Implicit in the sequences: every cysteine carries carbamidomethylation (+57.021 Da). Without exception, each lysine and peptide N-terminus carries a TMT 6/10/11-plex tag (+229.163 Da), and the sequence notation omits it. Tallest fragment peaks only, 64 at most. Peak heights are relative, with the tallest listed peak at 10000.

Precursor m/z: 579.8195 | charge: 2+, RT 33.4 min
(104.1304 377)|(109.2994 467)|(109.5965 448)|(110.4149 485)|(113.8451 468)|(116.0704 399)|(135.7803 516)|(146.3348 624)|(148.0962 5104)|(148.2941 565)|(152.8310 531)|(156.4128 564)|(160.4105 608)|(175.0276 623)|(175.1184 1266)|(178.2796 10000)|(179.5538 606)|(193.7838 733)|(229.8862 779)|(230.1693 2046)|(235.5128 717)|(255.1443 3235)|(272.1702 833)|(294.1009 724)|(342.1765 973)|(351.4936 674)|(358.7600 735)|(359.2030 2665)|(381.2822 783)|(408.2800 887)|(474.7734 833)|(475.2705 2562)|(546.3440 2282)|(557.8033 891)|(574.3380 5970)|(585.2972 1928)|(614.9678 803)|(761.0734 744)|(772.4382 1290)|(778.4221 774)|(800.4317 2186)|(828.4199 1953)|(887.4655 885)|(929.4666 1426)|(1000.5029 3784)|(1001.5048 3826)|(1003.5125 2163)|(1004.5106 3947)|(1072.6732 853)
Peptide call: TGSVPESPR
Confidence: 0.99
Modifications: only the fixed ones
Chemical formula: C46[13C]4H84N13[15N]O17
Monoisotopic mass: 1157.6243 Da
Bonds covered: 6 of 8
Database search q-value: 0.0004
Residues whose order the peaks leave open: G2-S3, P5-E6
Peak identities:
175.1184 → y1
230.1693 → whole tag
255.1443 → y2-17
272.1702 → y2
342.1765 → y3-17
359.2030 → y3
475.2705 → b3
546.3440 → a4
574.3380 → b4
585.2972 → y5
772.4382 → a6
800.4317 → b6
828.4199 → y8
887.4655 → b7

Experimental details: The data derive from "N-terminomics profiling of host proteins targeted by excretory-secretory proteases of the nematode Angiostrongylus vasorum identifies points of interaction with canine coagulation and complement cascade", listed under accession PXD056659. Species listed for the study: Canis lupus familiaris and Angiostrongylus vasorum. Recorded for this sample: material: plasma (citrate); health: healthy; tmt channels: Angiostrongylus vasorum ESP-treated and PBS control, 5 dogs each; extract: post-polymer N-terminal peptides (TAILS). The protease used was trypsin. The mass spectrometer used was Orbitrap Fusion Lumos, with HCD as the fragmentation method.